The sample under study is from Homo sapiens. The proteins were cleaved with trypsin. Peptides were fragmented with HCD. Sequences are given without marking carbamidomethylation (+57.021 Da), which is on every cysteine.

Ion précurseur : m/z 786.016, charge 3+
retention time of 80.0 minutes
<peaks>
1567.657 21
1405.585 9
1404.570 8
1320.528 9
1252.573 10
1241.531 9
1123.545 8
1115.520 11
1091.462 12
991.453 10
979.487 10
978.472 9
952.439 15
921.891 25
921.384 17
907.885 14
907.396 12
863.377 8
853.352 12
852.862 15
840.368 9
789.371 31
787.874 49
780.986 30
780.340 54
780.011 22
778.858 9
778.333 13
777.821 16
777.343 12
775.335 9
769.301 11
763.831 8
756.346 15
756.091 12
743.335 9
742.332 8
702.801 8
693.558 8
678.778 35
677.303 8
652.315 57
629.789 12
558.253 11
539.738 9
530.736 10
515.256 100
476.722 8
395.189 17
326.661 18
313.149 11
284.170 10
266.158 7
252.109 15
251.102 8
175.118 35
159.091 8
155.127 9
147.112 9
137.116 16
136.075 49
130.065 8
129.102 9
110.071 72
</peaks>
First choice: QYNRDWQSYYYHHPQDR
Est. probability: 0.99
Modified residues: none
Chemical formula: C106H138N32O31
Theoretical neutral mass: 2355.0206 Da
Explained intensity: 58%
Bond coverage: 9 of 16
Source protein: Heterogeneous nuclear ribonucleoprotein U-like protein 2 (HNRNPUL2, Q1KMD3)
Position in protein: 717-733
Neutral mass: 2355.026 Da
Stretches of unproven order: Q1-D5, Q7-S8, P14-D16
Explained peaks:
<peaks>
1567.657 21 <b11>
1405.585 9 <n/a>
1404.570 8 <n/a>
1320.528 9 <n/a>
1252.573 10 <n/a>
1241.531 9 <b9>
1123.545 8 <n/a>
1115.520 11 <n/a>
1091.462 12 <b16++>
991.453 10 <n/a>
979.487 10 <n/a>
978.472 9 <n/a>
952.439 15 <y7>
921.891 25 <b13++ isotope>
921.384 17 <b13++>
907.885 14 <n/a>
907.396 12 <n/a>
863.377 8 <b6>
853.352 12 <n/a>
852.862 15 <b12++>
840.368 9 <y12++>
789.371 31 <y6>
787.874 49 <n/a>
780.986 30 <n/a>
780.340 54 <precursor-NH3+++>
780.011 22 <precursor-H2O+++>
778.858 9 <n/a>
778.333 13 <n/a>
777.821 16 <n/a>
777.343 12 <n/a>
775.335 9 <n/a>
769.301 11 <n/a>
763.831 8 <n/a>
756.346 15 <n/a>
756.091 12 <n/a>
743.335 9 <n/a>
742.332 8 <n/a>
702.801 8 <b10++>
693.558 8 <n/a>
678.778 35 <n/a>
677.303 8 <b5>
652.315 57 <y5>
629.789 12 <n/a>
558.253 11 <y8++>
539.738 9 <b8++>
530.736 10 <b8-H2O++>
515.256 100 <y4>
476.722 8 <y7++>
395.189 17 <y6++>
326.661 18 <y5++>
313.149 11 <n/a>
284.170 10 <n/a>
266.158 7 <n/a>
252.109 15 <n/a>
251.102 8 <int. SY>
175.118 35 <y1>
159.091 8 <imm(W)>
155.127 9 <n/a>
147.112 9 <n/a>
137.116 16 <n/a>
136.075 49 <imm(Y)>
130.065 8 <n/a>
129.102 9 <n/a>
110.071 72 <imm(H)>
</peaks>